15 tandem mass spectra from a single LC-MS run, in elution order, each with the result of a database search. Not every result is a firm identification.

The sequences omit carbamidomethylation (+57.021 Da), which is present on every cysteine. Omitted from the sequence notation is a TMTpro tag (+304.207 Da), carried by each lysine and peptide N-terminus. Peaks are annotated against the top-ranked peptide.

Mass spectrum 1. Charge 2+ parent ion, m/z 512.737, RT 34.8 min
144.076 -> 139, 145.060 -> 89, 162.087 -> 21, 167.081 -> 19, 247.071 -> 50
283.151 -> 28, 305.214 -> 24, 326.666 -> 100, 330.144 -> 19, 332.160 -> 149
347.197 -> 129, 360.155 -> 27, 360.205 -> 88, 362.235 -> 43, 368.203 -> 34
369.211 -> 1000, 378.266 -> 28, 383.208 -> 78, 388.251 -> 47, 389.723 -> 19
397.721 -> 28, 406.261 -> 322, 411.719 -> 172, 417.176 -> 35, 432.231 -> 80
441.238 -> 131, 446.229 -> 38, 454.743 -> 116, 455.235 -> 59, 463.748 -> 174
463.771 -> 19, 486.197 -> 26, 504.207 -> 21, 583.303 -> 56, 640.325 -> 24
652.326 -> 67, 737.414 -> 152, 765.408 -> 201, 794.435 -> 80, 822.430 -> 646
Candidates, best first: no confident match

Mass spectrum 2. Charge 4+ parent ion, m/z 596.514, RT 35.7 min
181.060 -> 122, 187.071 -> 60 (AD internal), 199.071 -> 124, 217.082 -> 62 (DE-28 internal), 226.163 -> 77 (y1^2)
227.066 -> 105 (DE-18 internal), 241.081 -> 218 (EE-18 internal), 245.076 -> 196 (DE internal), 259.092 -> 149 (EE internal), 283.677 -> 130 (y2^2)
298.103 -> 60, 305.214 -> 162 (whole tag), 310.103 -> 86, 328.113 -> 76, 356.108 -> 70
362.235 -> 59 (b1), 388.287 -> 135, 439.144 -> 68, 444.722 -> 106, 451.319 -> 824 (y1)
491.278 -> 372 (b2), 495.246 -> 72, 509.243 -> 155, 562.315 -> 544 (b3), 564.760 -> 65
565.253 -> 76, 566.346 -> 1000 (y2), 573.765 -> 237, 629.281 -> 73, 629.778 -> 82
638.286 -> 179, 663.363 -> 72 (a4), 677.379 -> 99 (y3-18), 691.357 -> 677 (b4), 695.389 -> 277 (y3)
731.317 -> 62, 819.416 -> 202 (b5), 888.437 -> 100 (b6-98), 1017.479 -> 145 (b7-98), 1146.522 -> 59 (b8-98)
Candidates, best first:
  GEAEQS[+79.9663]EEEADEEDK 99%
Theoretical neutral mass: 2382.0245 Da | Order not shown by the fragments: S6-E12

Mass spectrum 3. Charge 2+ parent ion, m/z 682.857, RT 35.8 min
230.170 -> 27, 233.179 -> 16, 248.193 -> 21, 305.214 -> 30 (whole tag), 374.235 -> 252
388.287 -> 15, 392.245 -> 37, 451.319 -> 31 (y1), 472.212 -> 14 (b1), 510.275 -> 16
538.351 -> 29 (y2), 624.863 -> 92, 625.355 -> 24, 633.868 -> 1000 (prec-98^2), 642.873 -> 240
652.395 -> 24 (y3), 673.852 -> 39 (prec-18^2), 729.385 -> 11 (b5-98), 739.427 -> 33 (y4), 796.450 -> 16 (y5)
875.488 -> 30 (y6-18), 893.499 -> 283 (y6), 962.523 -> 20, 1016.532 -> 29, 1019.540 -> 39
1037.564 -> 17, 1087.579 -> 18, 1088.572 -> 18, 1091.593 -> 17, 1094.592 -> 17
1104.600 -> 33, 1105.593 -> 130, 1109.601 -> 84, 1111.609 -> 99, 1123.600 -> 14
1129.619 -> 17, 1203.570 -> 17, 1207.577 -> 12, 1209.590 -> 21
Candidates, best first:
  S[+79.9663]PGSNSK 99%
Theoretical neutral mass: 1363.6994 Da | Order not shown by the fragments: none

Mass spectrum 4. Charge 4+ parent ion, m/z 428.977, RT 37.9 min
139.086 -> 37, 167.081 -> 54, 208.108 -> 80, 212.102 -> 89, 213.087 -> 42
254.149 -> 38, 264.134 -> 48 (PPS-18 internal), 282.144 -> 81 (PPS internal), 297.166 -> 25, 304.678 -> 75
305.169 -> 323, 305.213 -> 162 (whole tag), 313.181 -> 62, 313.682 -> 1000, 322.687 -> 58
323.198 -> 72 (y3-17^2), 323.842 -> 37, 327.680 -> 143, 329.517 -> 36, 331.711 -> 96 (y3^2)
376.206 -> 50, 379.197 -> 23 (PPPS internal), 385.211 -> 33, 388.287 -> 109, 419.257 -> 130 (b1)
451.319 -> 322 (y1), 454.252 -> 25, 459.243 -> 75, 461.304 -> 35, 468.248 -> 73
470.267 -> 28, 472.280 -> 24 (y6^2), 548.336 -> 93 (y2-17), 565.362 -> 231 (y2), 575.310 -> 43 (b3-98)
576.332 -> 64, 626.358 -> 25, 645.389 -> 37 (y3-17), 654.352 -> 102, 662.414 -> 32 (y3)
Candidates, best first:
  NSS[+79.9663]PPPSPNK 80%
  NS[+79.9663]SPPPSPNK 15%
The peaks do not settle the modification site.

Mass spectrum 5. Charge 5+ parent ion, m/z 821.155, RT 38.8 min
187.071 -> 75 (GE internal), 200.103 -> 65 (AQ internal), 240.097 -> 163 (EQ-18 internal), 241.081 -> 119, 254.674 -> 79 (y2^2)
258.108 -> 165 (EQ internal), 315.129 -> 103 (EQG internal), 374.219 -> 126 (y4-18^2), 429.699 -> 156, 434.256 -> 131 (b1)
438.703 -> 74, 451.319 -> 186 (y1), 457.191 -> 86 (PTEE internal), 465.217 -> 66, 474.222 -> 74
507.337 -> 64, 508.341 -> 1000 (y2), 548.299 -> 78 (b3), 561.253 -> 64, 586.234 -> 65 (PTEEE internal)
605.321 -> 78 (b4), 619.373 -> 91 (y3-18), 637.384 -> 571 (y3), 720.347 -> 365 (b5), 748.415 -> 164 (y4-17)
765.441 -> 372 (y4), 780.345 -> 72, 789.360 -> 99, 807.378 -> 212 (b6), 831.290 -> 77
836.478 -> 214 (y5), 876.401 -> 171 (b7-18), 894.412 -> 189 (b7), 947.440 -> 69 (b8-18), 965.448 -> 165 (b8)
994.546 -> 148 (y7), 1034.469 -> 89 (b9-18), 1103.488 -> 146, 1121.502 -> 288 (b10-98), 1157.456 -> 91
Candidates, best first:
  EGGGDSSASS[+79.9663]PTEEEQEQGEIGACSDEGTAQEGK 55%
  EGGGDSSAS[+79.9663]SPTEEEQEQGEIGACSDEGTAQEGK 30%
The peaks do not settle the modification site.

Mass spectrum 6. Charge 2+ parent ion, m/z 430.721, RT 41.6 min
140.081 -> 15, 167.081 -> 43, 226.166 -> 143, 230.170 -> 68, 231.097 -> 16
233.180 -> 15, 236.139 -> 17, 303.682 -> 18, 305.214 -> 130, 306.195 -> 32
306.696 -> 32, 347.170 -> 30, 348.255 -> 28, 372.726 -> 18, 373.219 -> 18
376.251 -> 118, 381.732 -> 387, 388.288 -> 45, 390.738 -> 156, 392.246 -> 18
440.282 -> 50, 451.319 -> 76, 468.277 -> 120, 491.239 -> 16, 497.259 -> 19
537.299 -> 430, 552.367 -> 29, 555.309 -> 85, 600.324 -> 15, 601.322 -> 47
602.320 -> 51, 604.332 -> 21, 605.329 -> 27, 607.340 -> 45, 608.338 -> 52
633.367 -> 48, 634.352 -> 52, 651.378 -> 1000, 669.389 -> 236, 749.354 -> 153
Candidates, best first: unknown

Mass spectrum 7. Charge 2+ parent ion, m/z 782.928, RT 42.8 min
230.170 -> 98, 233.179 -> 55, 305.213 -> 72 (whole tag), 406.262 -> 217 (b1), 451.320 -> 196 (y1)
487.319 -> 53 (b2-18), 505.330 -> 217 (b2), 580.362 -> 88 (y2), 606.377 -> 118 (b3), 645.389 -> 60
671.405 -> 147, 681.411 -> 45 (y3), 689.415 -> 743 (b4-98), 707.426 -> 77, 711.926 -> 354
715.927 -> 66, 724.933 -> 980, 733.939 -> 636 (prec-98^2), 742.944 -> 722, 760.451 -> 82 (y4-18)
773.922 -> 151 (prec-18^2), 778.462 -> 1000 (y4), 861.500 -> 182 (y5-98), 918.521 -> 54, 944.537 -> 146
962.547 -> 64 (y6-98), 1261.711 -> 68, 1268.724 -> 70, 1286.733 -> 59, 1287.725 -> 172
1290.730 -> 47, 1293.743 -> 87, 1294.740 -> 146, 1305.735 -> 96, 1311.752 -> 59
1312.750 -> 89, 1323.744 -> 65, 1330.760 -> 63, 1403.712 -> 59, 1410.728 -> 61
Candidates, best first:
  TVTT[+79.9663]PTEK 99%
Theoretical neutral mass: 1563.8406 Da | Order not shown by the fragments: none

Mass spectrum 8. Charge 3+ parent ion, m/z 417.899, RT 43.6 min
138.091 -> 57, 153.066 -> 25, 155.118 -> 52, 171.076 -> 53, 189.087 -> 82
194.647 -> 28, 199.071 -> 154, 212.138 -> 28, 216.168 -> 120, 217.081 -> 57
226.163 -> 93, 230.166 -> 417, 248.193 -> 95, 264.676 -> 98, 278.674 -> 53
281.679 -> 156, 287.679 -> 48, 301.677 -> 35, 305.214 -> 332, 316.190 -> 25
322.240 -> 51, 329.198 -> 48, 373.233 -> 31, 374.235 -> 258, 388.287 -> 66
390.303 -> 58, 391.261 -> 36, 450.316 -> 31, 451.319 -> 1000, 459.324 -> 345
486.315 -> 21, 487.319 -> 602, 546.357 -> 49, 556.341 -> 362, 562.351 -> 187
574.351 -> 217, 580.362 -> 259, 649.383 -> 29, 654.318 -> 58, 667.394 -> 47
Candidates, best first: unidentified

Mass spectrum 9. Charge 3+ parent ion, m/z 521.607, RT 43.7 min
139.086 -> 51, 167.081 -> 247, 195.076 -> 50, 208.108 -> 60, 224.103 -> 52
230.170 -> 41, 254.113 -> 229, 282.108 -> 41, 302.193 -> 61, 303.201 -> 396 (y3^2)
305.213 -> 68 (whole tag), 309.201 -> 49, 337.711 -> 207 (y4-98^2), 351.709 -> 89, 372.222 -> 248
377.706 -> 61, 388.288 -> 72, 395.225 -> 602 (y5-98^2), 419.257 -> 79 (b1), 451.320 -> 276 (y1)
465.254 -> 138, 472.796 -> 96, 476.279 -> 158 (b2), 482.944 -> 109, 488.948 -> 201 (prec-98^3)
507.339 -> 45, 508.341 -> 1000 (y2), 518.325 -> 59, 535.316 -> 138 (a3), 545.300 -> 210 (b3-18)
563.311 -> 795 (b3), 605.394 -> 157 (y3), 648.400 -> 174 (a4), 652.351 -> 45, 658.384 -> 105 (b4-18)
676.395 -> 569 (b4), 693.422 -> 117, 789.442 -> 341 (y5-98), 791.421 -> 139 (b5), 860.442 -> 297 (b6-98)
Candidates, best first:
  NGSLDS[+79.9663]PGK 99%
Theoretical neutral mass: 1561.7998 Da | Order not shown by the fragments: none

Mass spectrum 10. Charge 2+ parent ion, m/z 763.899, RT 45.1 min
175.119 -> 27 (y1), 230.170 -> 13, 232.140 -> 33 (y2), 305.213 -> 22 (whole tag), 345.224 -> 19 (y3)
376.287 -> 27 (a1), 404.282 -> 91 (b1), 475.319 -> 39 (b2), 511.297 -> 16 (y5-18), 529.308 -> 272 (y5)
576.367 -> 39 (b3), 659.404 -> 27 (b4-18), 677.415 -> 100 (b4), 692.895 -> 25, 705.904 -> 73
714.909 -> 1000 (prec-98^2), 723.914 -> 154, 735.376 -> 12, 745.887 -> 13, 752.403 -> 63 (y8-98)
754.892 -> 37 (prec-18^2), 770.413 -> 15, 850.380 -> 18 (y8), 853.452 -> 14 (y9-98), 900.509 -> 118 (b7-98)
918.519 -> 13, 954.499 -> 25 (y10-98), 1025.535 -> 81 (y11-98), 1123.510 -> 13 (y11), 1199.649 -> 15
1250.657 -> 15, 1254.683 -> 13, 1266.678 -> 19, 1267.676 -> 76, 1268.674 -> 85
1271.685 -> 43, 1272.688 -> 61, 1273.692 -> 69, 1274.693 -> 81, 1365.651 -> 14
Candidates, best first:
  VATTPGS[+79.9663]PSLGR 95%
Theoretical neutral mass: 1525.7826 Da | Order not shown by the fragments: P5-S7, P8-S9

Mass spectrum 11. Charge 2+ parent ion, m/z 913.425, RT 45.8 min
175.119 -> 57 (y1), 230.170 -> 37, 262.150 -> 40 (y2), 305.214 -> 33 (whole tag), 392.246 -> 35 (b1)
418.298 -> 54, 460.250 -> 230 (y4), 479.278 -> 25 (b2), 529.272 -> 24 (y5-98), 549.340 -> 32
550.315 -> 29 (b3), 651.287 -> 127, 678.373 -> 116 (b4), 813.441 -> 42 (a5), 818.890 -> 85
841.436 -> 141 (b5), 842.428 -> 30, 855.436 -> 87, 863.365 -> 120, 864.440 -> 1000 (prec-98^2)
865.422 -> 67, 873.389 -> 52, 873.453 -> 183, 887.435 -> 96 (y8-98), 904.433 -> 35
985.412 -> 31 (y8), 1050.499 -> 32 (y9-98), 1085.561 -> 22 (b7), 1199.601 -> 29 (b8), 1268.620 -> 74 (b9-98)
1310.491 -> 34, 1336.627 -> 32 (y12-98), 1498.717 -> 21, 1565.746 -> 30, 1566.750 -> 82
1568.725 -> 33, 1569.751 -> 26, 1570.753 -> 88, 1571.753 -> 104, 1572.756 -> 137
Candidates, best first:
  SSAQYPFNS[+79.9663]PTSR 99%
Theoretical neutral mass: 1824.8368 Da | Order not shown by the fragments: P6-F7, P10-T11

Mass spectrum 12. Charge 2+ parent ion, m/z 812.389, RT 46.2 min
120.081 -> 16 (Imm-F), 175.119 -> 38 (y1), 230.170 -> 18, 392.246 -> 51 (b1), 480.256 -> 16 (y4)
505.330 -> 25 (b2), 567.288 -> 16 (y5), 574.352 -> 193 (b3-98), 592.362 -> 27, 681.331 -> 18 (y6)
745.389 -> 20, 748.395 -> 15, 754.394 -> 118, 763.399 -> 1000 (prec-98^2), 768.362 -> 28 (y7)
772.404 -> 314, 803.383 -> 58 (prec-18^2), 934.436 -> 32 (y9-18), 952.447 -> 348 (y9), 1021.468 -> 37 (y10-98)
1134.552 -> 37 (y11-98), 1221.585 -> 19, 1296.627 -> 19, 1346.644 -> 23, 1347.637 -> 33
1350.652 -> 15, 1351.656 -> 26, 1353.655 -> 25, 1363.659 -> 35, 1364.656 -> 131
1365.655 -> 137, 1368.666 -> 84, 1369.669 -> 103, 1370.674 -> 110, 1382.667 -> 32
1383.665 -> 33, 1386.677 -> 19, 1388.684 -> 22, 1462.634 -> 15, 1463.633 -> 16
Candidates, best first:
  SLS[+79.9663]PSSNSAFSR 95%
Theoretical neutral mass: 1622.7626 Da | Order not shown by the fragments: P4-S5, A9-S11

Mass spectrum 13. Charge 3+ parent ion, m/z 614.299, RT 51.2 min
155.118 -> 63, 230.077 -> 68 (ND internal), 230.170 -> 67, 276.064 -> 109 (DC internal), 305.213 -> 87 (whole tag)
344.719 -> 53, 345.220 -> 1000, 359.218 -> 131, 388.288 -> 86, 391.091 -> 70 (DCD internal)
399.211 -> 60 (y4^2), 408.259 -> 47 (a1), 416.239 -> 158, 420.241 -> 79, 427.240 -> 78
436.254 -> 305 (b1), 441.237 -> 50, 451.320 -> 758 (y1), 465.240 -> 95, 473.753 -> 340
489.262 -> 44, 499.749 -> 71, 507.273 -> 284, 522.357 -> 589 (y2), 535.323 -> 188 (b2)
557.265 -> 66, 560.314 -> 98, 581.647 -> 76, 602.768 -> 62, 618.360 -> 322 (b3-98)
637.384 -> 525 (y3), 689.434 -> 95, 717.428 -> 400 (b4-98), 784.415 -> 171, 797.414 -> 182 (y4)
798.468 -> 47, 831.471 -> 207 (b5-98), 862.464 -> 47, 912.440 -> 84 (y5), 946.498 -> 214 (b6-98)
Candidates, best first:
  MVT[+79.9663]VNDCDAK 99%
Theoretical neutral mass: 1839.8757 Da | Order not shown by the fragments: T3-N5

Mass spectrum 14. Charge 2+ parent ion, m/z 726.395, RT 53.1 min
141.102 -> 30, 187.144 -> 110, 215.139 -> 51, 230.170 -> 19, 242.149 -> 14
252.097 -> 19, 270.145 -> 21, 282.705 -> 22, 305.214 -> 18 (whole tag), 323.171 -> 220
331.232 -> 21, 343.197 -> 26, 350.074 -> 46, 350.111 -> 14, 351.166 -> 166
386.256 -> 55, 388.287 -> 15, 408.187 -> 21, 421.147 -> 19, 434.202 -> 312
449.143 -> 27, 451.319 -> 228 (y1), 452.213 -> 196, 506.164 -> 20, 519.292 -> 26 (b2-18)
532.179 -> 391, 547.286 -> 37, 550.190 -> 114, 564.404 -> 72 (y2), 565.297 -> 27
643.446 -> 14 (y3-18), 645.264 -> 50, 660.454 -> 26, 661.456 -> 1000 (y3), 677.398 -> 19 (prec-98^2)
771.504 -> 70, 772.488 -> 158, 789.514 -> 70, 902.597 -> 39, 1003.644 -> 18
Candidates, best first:
  TMSS[+79.9663]PIK 55%
  T[+79.9663]MSSPIK 20%
  TMS[+79.9663]SPIK 10%
The peaks do not settle the modification site.

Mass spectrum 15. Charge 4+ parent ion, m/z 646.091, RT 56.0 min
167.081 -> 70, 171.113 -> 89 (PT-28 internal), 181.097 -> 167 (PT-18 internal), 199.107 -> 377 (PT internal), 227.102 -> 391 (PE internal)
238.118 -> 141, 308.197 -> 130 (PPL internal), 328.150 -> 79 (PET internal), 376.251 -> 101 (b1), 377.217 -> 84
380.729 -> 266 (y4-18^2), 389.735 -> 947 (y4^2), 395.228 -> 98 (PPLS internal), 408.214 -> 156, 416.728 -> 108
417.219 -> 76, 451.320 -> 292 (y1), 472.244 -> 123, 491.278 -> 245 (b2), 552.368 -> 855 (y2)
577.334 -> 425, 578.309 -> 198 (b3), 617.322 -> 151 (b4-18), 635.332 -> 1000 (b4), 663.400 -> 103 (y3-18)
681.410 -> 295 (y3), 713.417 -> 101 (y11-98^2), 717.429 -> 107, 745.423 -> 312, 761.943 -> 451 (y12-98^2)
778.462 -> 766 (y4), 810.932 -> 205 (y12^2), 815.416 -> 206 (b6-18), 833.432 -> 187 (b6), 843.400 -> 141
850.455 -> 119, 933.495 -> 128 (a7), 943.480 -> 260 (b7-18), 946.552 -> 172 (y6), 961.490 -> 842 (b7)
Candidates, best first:
  ADSGPTQPPLSLS[+79.9663]PAPETK 75%
  ADSGPTQPPLS[+79.9663]LSPAPETK 20%
The peaks do not settle the modification site.

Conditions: The sample originates from Homo sapiens. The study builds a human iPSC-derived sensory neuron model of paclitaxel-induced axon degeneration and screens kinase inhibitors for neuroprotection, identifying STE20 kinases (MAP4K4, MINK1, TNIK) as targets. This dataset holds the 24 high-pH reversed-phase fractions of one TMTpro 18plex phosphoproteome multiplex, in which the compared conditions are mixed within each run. SDS lysis, reduction/alkylation, methanol/chloroform precipitation, Lys-C/trypsin digestion, Fe-NTA phosphopeptide enrichment, TMTpro 18plex labelling, high-pH reversed-phase fractionation into 24 fractions, LC-MS/MS on Orbitrap Ascend. Recorded for this sample: run type: fraction series; extract: Fe-NTA phosphopeptide enrichment; fraction: 6. The digesting enzyme was trypsin. Instrument = Orbitrap Ascend; fragmentation = HCD.